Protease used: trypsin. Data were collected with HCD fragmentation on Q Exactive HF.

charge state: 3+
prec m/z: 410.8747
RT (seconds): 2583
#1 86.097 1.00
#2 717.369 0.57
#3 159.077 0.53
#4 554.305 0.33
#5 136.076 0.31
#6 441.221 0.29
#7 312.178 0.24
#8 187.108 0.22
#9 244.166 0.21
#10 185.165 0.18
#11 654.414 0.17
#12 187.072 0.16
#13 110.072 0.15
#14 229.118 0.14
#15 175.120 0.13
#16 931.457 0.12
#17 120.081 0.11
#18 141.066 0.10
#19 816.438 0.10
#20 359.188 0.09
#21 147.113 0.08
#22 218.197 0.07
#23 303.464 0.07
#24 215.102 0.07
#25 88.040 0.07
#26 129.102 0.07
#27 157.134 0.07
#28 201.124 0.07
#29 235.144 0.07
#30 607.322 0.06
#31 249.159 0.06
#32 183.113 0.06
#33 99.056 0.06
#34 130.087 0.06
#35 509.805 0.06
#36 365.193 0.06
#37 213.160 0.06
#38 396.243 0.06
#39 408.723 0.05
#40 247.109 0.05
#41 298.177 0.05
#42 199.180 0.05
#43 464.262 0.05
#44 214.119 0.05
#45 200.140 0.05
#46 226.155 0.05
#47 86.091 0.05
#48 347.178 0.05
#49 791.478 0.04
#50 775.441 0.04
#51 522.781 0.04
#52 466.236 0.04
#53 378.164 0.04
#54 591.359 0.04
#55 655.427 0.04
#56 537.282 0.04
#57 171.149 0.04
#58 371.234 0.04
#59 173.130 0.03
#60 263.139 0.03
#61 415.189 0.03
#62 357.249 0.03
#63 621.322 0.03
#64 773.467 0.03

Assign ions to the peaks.
y1 at 175.12, y2 at 312.18, y3 at 441.22, y4 at 554.31, y5 at 717.37, y5^2 at 359.19, y6 at 816.44, y6^2 at 408.72, y7 at 931.46, y7^2 at 466.24, y8^2 at 522.78, b2 at 187.07, y4-NH3 at 537.28, a1 at 88.04, a2 at 159.08, int(DV-CO) at 187.11, int(LD-CO) at 201.12, int(DV) at 215.10, int(LD) at 229.12, int(VY-CO) at 235.14, int(VY) at 263.14, int(DVY) at 378.16, imm. L/I at 86.10, imm. H at 110.07, imm. Y at 136.08

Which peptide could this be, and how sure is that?
DALDVYIEHR (99%)

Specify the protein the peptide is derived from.
DNA replication licensing factor Mcm7 (Mcm7, Q9XYU0), residues 97 to 106.

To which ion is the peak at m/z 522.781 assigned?
It is y8^2 at m/z 522.781: the last 8 residues (LDVYIEHR), charge 2+.

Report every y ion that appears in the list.
y1, y2, y3, y4, y5, y6, y7 and y8.

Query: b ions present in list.
b2.